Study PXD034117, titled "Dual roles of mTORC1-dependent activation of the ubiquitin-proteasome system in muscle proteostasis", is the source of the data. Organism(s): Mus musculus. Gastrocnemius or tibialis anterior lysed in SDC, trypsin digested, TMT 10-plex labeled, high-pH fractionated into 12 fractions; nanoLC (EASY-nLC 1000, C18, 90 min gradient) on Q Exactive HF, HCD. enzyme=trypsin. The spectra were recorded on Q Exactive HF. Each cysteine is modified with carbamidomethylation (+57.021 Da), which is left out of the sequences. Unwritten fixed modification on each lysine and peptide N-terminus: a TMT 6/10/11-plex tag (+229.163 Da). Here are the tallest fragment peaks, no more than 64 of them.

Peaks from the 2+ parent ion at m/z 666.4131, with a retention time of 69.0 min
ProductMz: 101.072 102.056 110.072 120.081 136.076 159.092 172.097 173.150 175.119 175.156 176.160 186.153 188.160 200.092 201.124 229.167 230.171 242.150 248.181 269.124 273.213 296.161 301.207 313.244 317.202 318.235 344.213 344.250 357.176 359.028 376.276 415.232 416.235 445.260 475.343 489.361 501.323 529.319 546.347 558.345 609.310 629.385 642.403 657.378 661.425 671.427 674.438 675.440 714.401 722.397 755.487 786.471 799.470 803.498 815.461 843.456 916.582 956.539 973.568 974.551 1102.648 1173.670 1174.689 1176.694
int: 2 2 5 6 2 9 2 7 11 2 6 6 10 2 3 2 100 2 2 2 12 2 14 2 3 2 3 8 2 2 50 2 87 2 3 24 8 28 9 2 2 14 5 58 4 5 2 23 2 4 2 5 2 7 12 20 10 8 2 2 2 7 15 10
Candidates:
- ADLQWLK [0.99]
Mods: only the fixed ones | Elemental formula: C57[13C]8H104N12[15N]2O15 | Precursor error: +7.6 ppm | Share of listed intensity explained: 74% | Cleavages seen: 6 of 6 | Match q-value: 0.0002 | Protein match: Nebulin (Neb, A0A571BF58) | Protein positions: 2652-2658 | Order taken from the database: none
Matched peaks: y1 376.276, y2 489.361, y3 675.440, y4 803.498, y5 916.582, b1 301.207, b2 416.235, b3 529.319, b4 657.378, b5 843.456, b6 956.539, y4-NH3 786.471, a1 273.213, a3 501.323, a4 629.385, a5 815.461, internal LQ 242.150, internal DLQ 357.176, immonium Q 101.072, immonium W 159.092, intact tag 230.171